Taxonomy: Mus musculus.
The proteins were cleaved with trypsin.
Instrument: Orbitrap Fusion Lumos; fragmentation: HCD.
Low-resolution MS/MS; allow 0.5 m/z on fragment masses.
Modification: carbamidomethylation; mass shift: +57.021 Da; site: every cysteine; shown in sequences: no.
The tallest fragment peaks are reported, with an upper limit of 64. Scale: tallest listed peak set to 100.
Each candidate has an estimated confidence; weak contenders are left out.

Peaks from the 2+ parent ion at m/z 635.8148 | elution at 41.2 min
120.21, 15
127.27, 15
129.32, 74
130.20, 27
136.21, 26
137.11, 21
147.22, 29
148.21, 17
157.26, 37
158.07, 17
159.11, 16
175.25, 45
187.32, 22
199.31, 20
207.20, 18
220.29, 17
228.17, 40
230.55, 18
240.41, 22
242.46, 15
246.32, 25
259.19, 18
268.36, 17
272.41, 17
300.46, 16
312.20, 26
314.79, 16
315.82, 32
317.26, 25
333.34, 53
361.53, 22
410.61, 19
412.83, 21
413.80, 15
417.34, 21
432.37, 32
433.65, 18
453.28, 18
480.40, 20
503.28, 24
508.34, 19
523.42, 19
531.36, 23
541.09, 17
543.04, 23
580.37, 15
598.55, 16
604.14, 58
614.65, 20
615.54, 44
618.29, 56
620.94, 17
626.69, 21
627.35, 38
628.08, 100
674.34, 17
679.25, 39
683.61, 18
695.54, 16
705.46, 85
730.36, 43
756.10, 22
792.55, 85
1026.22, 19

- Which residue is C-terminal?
  R = arginine.

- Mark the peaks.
  175.25 = y1, 246.32 = y2, 432.37 = y4, 730.36 = y8, 157.26 = y1-H2O, 228.17 = y2-H2O, 523.42 = b5-H2O

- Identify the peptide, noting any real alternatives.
  QQRAGSGPGGEAR (very strong)

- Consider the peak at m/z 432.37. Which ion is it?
  The peak at m/z 432.37 is y4: the last 4 residues (GEAR), charge 1+.

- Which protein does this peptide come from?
  Homeobox protein HMX1 (Hmx1, O70218), residues 69 to 81.

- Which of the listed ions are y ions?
  y1, y2, y4 and y8.

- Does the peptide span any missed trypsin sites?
  Cleavage was missed after R3, for a total of 1.